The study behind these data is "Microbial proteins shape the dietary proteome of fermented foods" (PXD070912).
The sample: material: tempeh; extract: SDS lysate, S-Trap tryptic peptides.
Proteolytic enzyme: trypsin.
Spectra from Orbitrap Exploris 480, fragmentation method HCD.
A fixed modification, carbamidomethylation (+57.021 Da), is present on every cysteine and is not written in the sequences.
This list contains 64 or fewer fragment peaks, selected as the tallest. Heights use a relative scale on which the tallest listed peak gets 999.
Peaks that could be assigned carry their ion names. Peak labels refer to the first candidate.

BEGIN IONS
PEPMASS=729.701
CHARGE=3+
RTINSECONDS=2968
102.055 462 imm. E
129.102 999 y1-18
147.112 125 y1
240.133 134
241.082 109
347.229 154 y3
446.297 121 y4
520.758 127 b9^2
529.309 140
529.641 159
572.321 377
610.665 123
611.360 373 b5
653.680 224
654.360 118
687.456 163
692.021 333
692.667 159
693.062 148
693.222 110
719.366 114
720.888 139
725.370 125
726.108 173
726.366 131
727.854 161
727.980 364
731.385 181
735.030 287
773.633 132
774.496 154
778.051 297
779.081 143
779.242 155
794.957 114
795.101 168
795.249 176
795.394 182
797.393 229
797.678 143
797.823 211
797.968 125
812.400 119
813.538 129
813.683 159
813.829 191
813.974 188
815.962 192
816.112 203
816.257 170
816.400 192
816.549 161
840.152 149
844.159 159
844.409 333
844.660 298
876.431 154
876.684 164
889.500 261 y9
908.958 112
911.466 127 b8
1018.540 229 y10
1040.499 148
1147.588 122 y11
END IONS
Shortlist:
* VRNLQGENEEEDSGAIVTVK 0.90
Monoisotopic mass: 2186.0815 Da | Intensity explained: 25% | Bond coverage: 8 of 19 | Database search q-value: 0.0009 | Precursor neutral mass: 2186.081 Da | Termini: one end was not made by the enzyme | Residues whose order the peaks leave open: V1-Q5, G6-N8, D12-I16, T18-V19